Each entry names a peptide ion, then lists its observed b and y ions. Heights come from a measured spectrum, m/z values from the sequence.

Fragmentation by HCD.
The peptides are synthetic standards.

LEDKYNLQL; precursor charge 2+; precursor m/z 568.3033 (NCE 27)
132.102;20 "y1"
243.134;91 "b2"
260.160;20 "y2"
358.161;6 "b3"
373.245;4 "y3"
382.185;6 "b6++"
438.727;20 "b7++"
447.240;35 "y7++"
486.256;6 "b4"
502.756;20 "b8++"
649.319;8 "b5"
763.362;60 "b6"
778.446;5 "y6"
876.446;100 "b7"
893.473;58 "y7"
1004.505;22 "b8"
1022.515;22 "y8"

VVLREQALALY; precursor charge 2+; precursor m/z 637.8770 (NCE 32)
182.081;22 "y1"
199.144;3 "b2"
295.165;18 "y2"
363.219;3 "b6++"
366.202;1 "y3"
398.737;12 "b7++"
455.279;5 "b8++"
468.329;3 "b4"
490.798;2 "b9++"
597.372;1 "b5"
725.430;5 "b6"
796.468;32 "b7"
909.552;30 "b8"
980.589;100 "b9"
1076.610;4 "y9"
1093.673;15 "b10"

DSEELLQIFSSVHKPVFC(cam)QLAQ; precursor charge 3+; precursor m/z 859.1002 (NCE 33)
147.076;100 "y1"
203.066;32 "b2"
218.114;58 "y2"
331.198;7 "y3"
332.109;33 "b3"
461.151;73 "b4"
574.235;37 "b5"
614.319;2 "y10++"
619.287;3 "y5"
663.853;1 "y11++"
687.320;17 "b6"
707.369;2 "y12++"
743.365;1 "b13++"
750.885;3 "y13++"
766.355;2 "y6"
807.412;1 "b14++"
815.378;6 "b7"
824.419;6 "y14++"
880.961;5 "y15++"
944.991;6 "y16++"
962.476;8 "y8"
1001.533;10 "y17++"
1058.075;5 "y18++"
1075.531;1 "b9"
1090.571;5 "y9"
1122.596;3 "y19++"
1179.594;1 "b20++"
1187.117;1 "y20++"
1227.630;4 "y10"

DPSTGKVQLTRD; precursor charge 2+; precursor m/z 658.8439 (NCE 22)
134.045;1 "y1"
213.087;1 "b2"
290.146;1 "y2"
300.119;1 "b3"
391.194;1 "y3"
401.167;1 "b4"
458.188;1 "b5"
458.764;1 "y8++"
504.278;1 "y4"
509.288;1 "y9++"
552.804;4 "y10++"
586.283;1 "b6"
592.325;5 "b11++"
601.330;100 "y11++"
632.336;2 "y5"
685.352;1 "b7"
731.405;2 "y6"
813.410;1 "b8"
859.500;1 "y7"
916.521;2 "y8"
926.494;1 "b9"
1017.569;1 "y9"
1104.601;1 "y10"

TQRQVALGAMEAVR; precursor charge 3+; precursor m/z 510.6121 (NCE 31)
175.119;27 "y1"
230.114;6 "b2"
257.640;9 "b4++"
274.187;3 "y2"
303.157;10 "y5++"
307.174;11 "b5++"
342.693;12 "b6++"
345.224;20 "y3"
386.215;3 "b3"
399.235;3 "b7++"
423.729;2 "y8++"
427.746;4 "b8++"
463.264;4 "b9++"
474.267;44 "y4"
514.273;16 "b4"
605.308;48 "y5"
613.342;15 "b5"
628.824;2 "b12++"
676.345;24 "y6"
678.359;3 "b13++"
684.379;56 "b6"
714.891;2 "y13++"
733.366;100 "y7"
797.463;13 "b7"
846.450;28 "y8"
854.484;11 "b8"
917.487;7 "y9"
925.521;10 "b9"

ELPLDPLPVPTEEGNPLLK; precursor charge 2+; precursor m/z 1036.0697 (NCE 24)
147.113;3 "y1"
243.134;3 "b2"
260.197;3 "y2"
340.187;10 "b3"
453.271;7 "b4"
470.334;9 "y4"
549.295;4 "y10++"
568.298;17 "b5"
641.398;5 "y6"
647.356;15 "y12++"
665.350;5 "b6"
752.424;27 "y14++"
770.441;3 "y7"
778.435;18 "b7"
809.938;13 "y15++"
899.483;2 "y8"
915.006;100 "y17++"
971.548;2 "y18++"
974.556;10 "b9"
1097.584;38 "y10"
1196.652;3 "y11"
1293.705;66 "y12"
1406.789;4 "y13"
1503.842;49 "y14"
1618.869;7 "y15"